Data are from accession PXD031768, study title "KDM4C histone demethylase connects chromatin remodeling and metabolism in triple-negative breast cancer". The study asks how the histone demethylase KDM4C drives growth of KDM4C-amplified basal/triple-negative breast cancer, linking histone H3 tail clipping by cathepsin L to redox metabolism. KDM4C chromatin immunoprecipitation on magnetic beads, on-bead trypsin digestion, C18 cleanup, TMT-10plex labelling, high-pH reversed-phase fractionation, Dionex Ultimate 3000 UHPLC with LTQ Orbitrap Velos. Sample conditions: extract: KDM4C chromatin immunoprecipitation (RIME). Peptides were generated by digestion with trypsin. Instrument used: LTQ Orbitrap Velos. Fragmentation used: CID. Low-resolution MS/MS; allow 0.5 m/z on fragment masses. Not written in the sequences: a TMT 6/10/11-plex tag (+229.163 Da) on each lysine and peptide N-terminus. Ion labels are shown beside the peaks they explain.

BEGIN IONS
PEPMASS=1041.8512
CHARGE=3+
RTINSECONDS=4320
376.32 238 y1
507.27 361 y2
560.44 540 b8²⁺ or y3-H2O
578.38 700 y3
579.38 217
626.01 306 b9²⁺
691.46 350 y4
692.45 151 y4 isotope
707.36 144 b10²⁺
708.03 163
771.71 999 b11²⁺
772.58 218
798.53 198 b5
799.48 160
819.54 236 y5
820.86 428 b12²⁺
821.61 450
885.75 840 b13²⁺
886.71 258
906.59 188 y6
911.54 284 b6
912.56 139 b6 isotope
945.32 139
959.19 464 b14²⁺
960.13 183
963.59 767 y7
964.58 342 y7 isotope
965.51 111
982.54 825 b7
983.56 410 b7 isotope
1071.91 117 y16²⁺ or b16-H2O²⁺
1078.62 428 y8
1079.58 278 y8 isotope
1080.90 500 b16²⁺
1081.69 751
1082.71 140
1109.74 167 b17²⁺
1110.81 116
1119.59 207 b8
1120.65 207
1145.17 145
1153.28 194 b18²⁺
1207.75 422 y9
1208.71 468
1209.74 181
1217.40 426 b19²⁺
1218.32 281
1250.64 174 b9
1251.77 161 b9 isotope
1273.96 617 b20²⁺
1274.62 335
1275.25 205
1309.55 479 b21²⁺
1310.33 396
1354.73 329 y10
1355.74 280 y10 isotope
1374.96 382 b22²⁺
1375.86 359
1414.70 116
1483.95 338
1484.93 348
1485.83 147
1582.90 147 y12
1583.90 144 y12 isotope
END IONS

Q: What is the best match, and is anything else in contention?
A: YFGSNIAHMYQVEFEDGSQIAMK
Certainty: 0.99
Alternative assignments: none

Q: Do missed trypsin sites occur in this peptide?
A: No.

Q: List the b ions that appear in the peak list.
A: b5, b6, b7, b8, b9, b10, b11, b12, b13, b14, b16, b17, b18, b19, b20, b21 and b22.

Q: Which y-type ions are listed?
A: y1, y2, y3, y4, y5, y6, y7, y8, y9, y10 and y12.

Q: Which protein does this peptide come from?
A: Lysine-specific demethylase 4C (KDM4C, Q9H3R0), residues 957 to 979.